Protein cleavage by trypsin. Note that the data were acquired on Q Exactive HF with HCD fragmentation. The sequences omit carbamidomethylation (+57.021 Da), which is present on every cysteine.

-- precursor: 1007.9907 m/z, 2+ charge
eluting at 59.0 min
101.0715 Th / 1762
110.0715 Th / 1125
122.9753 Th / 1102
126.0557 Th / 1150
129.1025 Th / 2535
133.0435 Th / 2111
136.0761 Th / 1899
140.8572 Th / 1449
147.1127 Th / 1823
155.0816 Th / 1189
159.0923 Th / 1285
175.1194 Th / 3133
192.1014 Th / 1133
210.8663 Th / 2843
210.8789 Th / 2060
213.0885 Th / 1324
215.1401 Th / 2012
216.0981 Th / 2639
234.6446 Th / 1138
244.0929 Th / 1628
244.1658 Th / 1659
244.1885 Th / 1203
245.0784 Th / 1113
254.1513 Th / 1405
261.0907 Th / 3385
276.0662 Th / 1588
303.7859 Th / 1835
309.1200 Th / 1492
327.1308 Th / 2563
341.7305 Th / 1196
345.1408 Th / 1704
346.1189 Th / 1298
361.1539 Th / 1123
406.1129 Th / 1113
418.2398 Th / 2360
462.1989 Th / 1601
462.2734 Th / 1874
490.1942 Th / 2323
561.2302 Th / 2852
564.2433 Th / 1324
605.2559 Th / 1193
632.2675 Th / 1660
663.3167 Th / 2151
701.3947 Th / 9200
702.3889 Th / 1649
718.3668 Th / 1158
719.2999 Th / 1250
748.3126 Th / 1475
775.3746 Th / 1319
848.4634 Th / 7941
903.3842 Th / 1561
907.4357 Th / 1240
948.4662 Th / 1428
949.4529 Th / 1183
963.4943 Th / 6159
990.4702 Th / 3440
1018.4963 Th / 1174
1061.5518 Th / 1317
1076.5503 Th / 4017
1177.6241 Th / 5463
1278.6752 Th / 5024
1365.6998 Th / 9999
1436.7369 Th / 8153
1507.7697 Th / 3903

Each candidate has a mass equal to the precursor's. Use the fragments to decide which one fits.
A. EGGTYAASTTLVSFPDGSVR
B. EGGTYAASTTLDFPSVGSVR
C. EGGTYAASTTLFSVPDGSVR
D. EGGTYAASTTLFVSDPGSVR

Chosen: B (EGGTYAASTTLDFPSVGSVR). Compare the matched b and y ions: 10 for A, 12 for B, 10 for C and 10 for D.

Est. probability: 0.99
Matched peaks:
* 1365.70 = y13
* 701.39 = y7
* 1436.74 = y14
* 848.46 = y8
* 963.49 = y9
* 1177.62 = y11
* 1278.68 = y12
* 1507.77 = y15
* 175.12 = y1
* 561.23 = b6-H2O
* 216.10 = a3
* 327.13 = b4-H2O
* 418.24 = y4
* 490.19 = b5-H2O
* 215.14 = internal-TL
* 136.08 = imm. Y
* 345.14 = b4
* 632.27 = b7-H2O
* 244.09 = b3
* 719.30 = b8-H2O